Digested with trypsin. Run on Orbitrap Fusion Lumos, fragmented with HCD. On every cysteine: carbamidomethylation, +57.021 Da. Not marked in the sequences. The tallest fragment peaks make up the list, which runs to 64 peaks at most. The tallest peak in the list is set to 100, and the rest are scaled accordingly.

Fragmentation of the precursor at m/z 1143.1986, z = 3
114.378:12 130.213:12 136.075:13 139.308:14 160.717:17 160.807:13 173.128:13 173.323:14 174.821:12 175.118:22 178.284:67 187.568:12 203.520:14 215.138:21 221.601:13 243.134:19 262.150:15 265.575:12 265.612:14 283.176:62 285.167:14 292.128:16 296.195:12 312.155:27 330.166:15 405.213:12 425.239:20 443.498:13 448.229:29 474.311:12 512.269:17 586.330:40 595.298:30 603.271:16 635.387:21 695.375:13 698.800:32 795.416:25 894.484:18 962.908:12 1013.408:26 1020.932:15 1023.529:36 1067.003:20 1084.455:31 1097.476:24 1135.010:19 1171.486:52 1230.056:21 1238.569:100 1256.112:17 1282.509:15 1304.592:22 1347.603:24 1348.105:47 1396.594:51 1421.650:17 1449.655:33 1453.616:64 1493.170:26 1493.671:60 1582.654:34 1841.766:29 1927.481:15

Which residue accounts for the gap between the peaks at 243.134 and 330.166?
The residue mass of serine (S) is 87.032, which matches the gap of 87.032.

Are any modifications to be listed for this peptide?
No reportable modification.

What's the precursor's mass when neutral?
3426.574 Da, the result of (m/z minus 1.00728) times 3.

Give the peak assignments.
175.118 is y1+ +R; 262.150 is y2+ +S; 448.229 is y3+ +W; 595.298 is y4+ +F; 1013.408 is y7+ +CEE; 1084.455 is y8+ +A; 1171.486 is y9+ +S; 1396.594 is y11+ +PQ; 698.800 is y11++; 1453.616 is y12+ +G; 1582.654 is y13+ +E; 1841.766 is y15+ +CV; 1238.569 is y22++; 1347.603 is y24++ +SM; 1449.655 is y26++ +GF; 1493.170 is y27++ +S; 243.134 is b2+ +EL; 330.166 is b3+ +S; 1282.509 is y10-NH3+; 1230.056 is y22-NH3++; 312.155 is b3-H2O+; 425.239 is b4-H2O+; 512.269 is b5-H2O+; 215.138 is a2+; 283.176 is internal PGK; 292.128 is internal SGF; 405.213 is internal LSGF; 1348.105 is y24++ iso1; 1493.671 is y27++ iso1

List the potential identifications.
{"ELSLSGFSMPGKPGVVCVEGPQSACEEFWSR": "secure, 99%"}

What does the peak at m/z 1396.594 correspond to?
m/z 1396.594 corresponds to y11+, i.e. the last 11 residues (PQSACEEFWSR), charge 1+.

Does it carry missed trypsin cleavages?
No missed cleavages.

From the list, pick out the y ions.
y1, y2, y3, y4, y7, y8, y9, y11, y12, y13, y15, y22, y24, y26 and y27.